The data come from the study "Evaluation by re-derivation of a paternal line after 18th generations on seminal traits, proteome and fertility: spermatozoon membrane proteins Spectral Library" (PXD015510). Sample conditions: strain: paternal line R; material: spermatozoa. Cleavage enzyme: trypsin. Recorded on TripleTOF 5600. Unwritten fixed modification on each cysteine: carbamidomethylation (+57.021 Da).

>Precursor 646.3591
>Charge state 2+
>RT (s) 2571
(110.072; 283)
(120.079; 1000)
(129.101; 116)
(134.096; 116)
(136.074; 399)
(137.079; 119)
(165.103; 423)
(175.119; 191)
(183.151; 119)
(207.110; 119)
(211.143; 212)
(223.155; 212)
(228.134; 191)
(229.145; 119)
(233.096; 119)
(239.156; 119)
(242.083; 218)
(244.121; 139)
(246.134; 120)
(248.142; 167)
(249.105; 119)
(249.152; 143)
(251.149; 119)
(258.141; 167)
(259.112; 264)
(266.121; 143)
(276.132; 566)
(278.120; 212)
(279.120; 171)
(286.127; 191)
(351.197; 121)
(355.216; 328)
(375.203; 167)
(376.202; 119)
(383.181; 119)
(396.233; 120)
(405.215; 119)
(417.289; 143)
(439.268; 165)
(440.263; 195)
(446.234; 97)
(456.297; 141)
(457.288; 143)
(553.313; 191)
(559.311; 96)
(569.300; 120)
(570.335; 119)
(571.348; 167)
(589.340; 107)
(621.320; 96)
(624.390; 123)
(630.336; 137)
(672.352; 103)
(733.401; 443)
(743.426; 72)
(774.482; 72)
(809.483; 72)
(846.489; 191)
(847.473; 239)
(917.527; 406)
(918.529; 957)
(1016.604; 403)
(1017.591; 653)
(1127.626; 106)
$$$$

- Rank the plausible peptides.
  FQVAIYNPLAR
ID confidence: 99%

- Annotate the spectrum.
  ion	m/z
Imm-F	120.079
b2	276.132
y6	733.401
y8	917.527
y9	1016.604
Imm-Y	136.074
b2-NH3	259.112
y1	175.119
y5-NH3	553.313
y7	846.489
a2	248.142
b3	375.203
y4-NH3	439.268
y4	456.297
y5	570.335
y10-NH3	1127.626
b4	446.234